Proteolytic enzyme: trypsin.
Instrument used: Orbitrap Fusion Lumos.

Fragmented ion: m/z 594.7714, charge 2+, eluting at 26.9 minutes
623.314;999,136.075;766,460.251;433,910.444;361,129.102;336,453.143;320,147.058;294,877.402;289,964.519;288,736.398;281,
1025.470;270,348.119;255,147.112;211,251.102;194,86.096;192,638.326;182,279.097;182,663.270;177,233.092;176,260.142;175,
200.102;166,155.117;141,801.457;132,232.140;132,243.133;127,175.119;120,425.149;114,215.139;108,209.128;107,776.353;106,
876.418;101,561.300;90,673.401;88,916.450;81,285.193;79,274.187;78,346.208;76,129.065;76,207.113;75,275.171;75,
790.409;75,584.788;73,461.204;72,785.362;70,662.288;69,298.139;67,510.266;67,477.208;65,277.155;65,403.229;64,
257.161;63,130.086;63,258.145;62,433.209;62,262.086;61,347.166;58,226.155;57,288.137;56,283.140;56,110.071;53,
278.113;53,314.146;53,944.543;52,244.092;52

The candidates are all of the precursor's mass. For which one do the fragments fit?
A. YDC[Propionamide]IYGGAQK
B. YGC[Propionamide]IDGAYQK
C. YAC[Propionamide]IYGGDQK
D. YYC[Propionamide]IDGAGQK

Answer A: YDC[Propionamide]IYGGAQK.

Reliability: very likely, 90%
Peaks accounted for: immonium L/I at 86.10, int. GA at 129.07, y1-H2O+ at 129.10, y1-NH3+ at 130.09, immonium Y at 136.08, y1+ at 147.11, int. AQ at 200.10, a2+ at 251.10, y2-H2O+ at 257.16, y2-NH3+ at 258.15, int. C[Propionamide]I-CO at 260.14, y2+ at 275.17, int. IY at 277.16, int. YGG at 278.11, b2+ at 279.10, int. C[Propionamide]I at 288.14, int. GGAQ at 314.15, y3+ at 346.21, y4+ at 403.23, a3+ at 425.15, b3+ at 453.14, y5+ at 460.25, y6+ at 623.31, y7+ at 736.40, y8+ at 910.44, y9+ at 1025.47